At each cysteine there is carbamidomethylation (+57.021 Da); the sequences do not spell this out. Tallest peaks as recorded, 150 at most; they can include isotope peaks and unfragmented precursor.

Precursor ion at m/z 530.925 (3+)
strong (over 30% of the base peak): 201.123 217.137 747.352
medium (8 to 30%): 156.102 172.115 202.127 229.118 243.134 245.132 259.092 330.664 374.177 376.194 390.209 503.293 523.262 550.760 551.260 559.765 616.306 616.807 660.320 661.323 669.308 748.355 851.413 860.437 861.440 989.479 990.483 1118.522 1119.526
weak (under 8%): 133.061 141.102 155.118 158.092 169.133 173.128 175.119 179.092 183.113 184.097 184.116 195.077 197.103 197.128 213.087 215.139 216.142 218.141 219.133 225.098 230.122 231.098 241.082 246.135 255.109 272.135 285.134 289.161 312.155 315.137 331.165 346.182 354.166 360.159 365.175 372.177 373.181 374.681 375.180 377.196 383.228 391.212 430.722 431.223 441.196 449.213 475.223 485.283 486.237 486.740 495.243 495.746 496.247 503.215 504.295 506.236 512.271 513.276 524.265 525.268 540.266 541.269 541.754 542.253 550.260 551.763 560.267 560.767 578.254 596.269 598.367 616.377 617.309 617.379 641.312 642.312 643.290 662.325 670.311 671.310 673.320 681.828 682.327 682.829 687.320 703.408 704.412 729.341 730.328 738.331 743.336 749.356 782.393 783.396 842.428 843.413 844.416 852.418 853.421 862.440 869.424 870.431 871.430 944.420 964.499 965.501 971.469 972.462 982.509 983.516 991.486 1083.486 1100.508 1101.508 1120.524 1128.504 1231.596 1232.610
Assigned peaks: 175.119 -> y1, 289.161 -> y2, 376.194 -> y3, 523.262 -> y4, 660.320 -> y5, 330.664 -> y5²⁺, 747.352 -> y6, 374.177 -> y6²⁺, 860.437 -> y7, 430.722 -> y7²⁺, 989.479 -> y8, 495.243 -> y8²⁺, 1118.522 -> y9, 559.765 -> y9²⁺, 1231.596 -> y10, 616.306 -> y10²⁺, 681.828 -> y11²⁺, 229.118 -> b2, 360.159 -> b3, 158.092 -> y1-NH3, 272.135 -> y2-NH3, 506.236 -> y4-NH3, 642.312 -> y5-H2O, 643.290 -> y5-NH3, 729.341 -> y6-H2O, 730.328 -> y6-NH3, 365.175 -> y6-H2O²⁺, 842.428 -> y7-H2O, 843.413 -> y7-NH3, 971.469 -> y8-H2O, 486.237 -> y8-H2O²⁺, 1100.508 -> y9-H2O, 550.760 -> y9-H2O²⁺, 201.123 -> a2, 197.103 -> int(SH-CO), 215.139 -> int(IE-CO), 217.137 -> int(IM-CO), 225.098 -> int(SH), 231.098 -> int(EE-CO), 241.082 -> int(EE-H2O), 243.134 -> int(IE), 245.132 -> int(IM), 259.092 -> int(EE), 285.134 -> int(HF), 354.166 -> int(IEE-H2O), 372.177 -> int(IEE), 503.215 -> int(MIEE), 202.127 -> a2 M+1, 216.142 -> int(IE-CO) M+1, 218.141 -> int(IM-CO) M+1, 230.122 -> b2 M+1, 246.135 -> int(IM) M+1, 331.165 -> y5²⁺ M+1, 373.181 -> int(IEE) M+1, 374.681 -> y6²⁺ M+1, 375.180 -> y6²⁺ M+2, 377.196 -> y3 M+1, 431.223 -> y7²⁺ M+1, 486.740 -> y8-H2O²⁺ M+1, 495.746 -> y8²⁺ M+1, 496.247 -> y8²⁺ M+2, 524.265 -> y4 M+1, 525.268 -> y4 M+2, 551.260 -> y9-H2O²⁺ M+1, 551.763 -> y9-H2O²⁺ M+2, 560.267 -> y9²⁺ M+1, 560.767 -> y9²⁺ M+2, 616.807 -> y10²⁺ M+1, 617.309 -> y10²⁺ M+2, 661.323 -> y5 M+1, 662.325 -> y5 M+2, 682.327 -> y11²⁺ M+1, 682.829 -> y11²⁺ M+2, 748.355 -> y6 M+1, 749.356 -> y6 M+2, 844.416 -> y7-NH3 M+1, 861.440 -> y7 M+1, 862.440 -> y7 M+2, 990.483 -> y8 M+1, 991.486 -> y8 M+2, 1101.508 -> y9-H2O M+1, 1119.526 -> y9 M+1, 1120.524 -> y9 M+2
Sequence: DIMIEELSHFSNR [very strong, 99%]
PTMs: none
Calculated monoisotopic mass: 1589.7508 Da
Bonds covered: 11 of 12
Organism: Mus musculus
Stretches of unproven order: D1-I2

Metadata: Species: Mus musculus. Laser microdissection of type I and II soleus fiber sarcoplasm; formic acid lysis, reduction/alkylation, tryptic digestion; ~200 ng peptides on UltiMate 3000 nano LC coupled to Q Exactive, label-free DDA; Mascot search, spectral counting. Conditions of this sample: material: soleus muscle fiber sarcoplasm, laser-microdissected; extract: tryptic digest. The protease used was trypsin. Measured on Q Exactive.